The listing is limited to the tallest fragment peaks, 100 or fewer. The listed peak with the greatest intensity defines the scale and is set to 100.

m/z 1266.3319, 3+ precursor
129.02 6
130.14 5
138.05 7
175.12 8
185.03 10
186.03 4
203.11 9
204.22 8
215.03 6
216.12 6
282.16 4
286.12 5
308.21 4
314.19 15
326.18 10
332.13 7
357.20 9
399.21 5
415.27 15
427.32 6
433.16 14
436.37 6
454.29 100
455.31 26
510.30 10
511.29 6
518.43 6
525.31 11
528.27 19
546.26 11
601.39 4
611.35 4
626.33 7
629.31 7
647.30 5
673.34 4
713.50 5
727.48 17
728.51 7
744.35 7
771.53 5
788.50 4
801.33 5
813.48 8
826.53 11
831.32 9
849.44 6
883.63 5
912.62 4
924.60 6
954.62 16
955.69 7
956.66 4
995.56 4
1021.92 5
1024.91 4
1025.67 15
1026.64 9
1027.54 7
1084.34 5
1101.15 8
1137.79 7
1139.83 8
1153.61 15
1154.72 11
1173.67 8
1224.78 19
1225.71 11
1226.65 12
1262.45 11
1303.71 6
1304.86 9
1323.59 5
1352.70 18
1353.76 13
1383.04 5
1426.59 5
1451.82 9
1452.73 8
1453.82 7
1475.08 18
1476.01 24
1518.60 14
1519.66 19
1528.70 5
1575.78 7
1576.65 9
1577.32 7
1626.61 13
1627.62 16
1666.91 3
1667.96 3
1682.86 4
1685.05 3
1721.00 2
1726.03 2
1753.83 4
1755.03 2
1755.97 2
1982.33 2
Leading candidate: TTETLTDSPSSAAATSKPAILSSQVQAQAQVTTAPPLK 99%
Formula: C162H274N44O60 | Precursor error: -0.1 ppm | Share of listed intensity explained: 65% | Bonds covered: 24 of 37 | Taxon: Mus musculus | Precursor neutral mass: 3795.974 Da
Annotation: 129.02 = y1-H2O; 175.12 = a2; 185.03 = b2-H2O; 203.11 = b2; 314.19 = b3-H2O or y6(2+); 332.13 = b3; 357.20 = y3; 415.27 = b4-H2O; 433.16 = b4; 436.37 = y4-H2O; 454.29 = y4; 455.31 = y4 M+1; 525.31 = y5; 528.27 = b5-H2O; 546.26 = b5; 626.33 = y6; 629.31 = b6-H2O; 647.30 = b6; 727.48 = y7; 728.51 = y7 M+1; 744.35 = b7-H2O; 826.53 = y8; 831.32 = b8-H2O; 849.44 = b8; 954.62 = y9; 955.69 = y9 M+1; 1025.67 = y10; 1026.64 = y10 M+1; 1153.61 = y11; 1154.72 = y11 M+1; 1224.78 = y12; 1225.71 = y12 M+1; 1262.45 = b13; 1303.71 = y26(2+); 1352.70 = y13; 1353.76 = y13 M+1; 1383.04 = y28(2+); 1451.82 = y14; 1452.73 = y14 M+1; 1475.08 = y30(2+); 1518.60 = y31(2+); 1575.78 = y32(2+); 1577.32 = b32-H2O(2+); 1626.61 = y33(2+); 1666.91 = y16; 1667.96 = y16 M+1; 1682.86 = y34(2+); 1753.83 = y17; 1755.03 = y17 M+1

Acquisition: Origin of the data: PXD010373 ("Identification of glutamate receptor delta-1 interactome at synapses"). Source species: Mus musculus. Sample details: strain: Swiss; material: brain synaptic membrane fraction; time: postnatal day 15; extract: immunoprecipitation, on-bead tryptic digest. The digest was prepared with trypsin. Acquired on Orbitrap Fusion Lumos with HCD. Fragment m/z values are accurate only to about 0.5.